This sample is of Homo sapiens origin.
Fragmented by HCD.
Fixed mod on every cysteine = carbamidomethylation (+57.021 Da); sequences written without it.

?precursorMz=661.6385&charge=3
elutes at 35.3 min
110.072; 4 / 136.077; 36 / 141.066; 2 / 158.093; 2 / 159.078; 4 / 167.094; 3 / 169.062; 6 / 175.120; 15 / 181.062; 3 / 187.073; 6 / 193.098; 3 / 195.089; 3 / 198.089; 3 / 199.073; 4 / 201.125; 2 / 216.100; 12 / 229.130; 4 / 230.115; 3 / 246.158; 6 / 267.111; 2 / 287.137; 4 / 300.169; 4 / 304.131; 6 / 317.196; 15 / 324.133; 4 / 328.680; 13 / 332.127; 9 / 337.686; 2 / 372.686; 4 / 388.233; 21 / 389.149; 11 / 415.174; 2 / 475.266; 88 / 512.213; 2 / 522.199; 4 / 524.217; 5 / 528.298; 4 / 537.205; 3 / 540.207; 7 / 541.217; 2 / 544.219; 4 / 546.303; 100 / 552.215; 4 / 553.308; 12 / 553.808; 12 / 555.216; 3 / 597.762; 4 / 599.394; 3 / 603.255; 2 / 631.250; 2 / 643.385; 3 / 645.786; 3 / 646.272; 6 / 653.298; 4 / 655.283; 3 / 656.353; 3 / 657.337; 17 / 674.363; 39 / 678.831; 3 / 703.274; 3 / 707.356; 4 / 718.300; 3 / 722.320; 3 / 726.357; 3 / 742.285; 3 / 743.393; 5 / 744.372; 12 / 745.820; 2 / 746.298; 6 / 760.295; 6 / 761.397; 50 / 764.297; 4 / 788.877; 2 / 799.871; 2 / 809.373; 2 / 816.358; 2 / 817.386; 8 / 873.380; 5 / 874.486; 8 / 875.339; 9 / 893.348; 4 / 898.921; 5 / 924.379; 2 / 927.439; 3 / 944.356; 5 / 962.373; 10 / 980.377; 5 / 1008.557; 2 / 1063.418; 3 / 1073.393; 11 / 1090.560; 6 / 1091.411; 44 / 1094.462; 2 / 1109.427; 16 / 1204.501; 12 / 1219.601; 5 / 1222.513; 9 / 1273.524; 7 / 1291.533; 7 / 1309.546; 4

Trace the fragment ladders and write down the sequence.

A precursor at m/z 661.6385 with charge 3+ means a neutral mass of 1981.894 Da.

In the y series, reading runs from the C-terminus and begins at water plus a proton (19.018):
y1 175.120: +156.102 = R
y2 246.158: +71.038 = A
y3 317.196: +71.038 = A
y4 388.233: +71.037 = A
y5 475.266: +87.033 = S
y6 546.303: +71.037 = A
y7 674.363: +128.060 = Q
y8 761.397: +87.034 = S
y9 874.486: +113.089 = L/I
y11 1090.560: +216.074 = perhaps D + T, or E + S (order unknown)
y12 1219.601: +129.041 = E
From the last y ion to the whole peptide (MH+): 763.30 = residues left unassigned

b ladder as read from the N-terminus, with a proton (1.007) as the base:
b ion 187.073: +186.066 = perhaps W, or A + D, or E + G (order unknown)
b ion 893.348: +706.275 = residues left unassigned
b ion 980.377: +87.029 = S
b ion 1109.427: +129.050 = E
b ion 1222.513: +113.086 = L/I
b ion 1309.546: +87.033 = S

Given the precursor mass, the b ion at 187.073 and the y ion at 1219.601 break bonds that are 577.23 apart: residues left unassigned

Reading, N- to C-terminus: <186.066><577.23>ESELSQASAAAR (unresolved stretches are given as masses). L is written for L/I.

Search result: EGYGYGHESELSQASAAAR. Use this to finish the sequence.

The gap of 186.066 is EG, calculated 186.064.
The gap of 577.23 is YGYGH, calculated 577.228.
The peptide's calculated mass is 1981.877 Da.

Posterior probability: 0.99
Peak annotations: 175.12 is y1 | 246.16 is y2 | 317.20 is y3 | 388.23 is y4 | 475.27 is y5 | 546.30 is y6 | 674.36 is y7 | 337.69 is y7^2+ | 761.40 is y8 | 874.49 is y9 | 1090.56 is y11 | 1219.60 is y12 | 678.83 is y13^2+ | 788.88 is y15^2+ | 817.39 is y16^2+ | 898.92 is y17^2+ | 927.44 is y18^2+ | 187.07 is b2 | 893.35 is b8 | 980.38 is b9 | 1109.43 is b10 | 555.22 is b10^2+ | 1222.51 is b11 | 1309.55 is b12 | 158.09 is y1-17 | 229.13 is y2-17 | 300.17 is y3-17 | 528.30 is y6-18 | 656.35 is y7-18 | 657.34 is y7-17 | 328.68 is y7-18^2+ | 743.39 is y8-18 | 744.37 is y8-17 | 372.69 is y8-17^2+ | 169.06 is b2-18 | 332.13 is b3-18 | 389.15 is b4-18 | 552.22 is b5-18 | 746.30 is b7-18 | 875.34 is b8-18 | 962.37 is b9-18 | 1091.41 is b10-18 | 1204.50 is b11-18 | 1291.53 is b12-18 | 646.27 is b12-18^2+ | 745.82 is b14-18^2+ | 159.08 is a2 | 167.09 is internal GH-28 | 195.09 is internal GH | 198.09 is internal SQ-18 | 201.13 is internal LS | 216.10 is internal SQ | 230.12 is internal ASA | 267.11 is internal HE | 287.14 is internal SQA | 324.13 is internal GHE | 415.17 is internal GYGH | 110.07 is immonium H | 136.08 is immonium Y